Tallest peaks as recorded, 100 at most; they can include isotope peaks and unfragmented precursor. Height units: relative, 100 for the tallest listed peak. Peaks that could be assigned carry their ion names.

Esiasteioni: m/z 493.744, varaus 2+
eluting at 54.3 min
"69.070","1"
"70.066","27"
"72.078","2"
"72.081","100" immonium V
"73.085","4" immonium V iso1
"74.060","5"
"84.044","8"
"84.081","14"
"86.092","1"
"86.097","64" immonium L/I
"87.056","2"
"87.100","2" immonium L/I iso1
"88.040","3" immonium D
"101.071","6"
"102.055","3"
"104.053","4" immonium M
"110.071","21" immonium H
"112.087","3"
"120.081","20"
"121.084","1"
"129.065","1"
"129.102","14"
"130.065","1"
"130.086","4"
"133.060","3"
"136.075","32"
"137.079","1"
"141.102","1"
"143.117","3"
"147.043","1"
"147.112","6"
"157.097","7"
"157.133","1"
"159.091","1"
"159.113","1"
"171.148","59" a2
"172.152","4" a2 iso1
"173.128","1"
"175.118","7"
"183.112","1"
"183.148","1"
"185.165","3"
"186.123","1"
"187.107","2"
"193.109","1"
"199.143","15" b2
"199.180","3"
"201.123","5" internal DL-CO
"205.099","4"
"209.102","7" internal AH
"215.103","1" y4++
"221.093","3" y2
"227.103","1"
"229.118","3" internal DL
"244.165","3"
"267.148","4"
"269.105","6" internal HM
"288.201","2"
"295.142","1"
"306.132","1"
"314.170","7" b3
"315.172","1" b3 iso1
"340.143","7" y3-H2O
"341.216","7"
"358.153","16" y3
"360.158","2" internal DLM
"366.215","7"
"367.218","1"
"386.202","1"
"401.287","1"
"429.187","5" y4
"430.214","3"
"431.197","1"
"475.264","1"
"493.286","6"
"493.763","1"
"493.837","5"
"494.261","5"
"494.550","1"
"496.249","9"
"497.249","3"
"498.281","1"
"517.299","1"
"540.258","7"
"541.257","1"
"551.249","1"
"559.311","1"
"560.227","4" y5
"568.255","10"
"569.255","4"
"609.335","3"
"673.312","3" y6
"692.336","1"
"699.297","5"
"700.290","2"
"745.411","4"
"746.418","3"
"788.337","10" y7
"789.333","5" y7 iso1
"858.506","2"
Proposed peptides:
#1 VVDLMAHMA - 80%
#2 something unlisted - 20%

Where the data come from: This one is from Homo sapiens. Experimental condition: material: brain tissue, Brodmann area 39; extract: sarkosyl-insoluble fraction; clinical group: Pick's disease. The proteins had been digested by trypsin. Peptides were fragmented with HCD and the spectra were recorded on Q Exactive HF.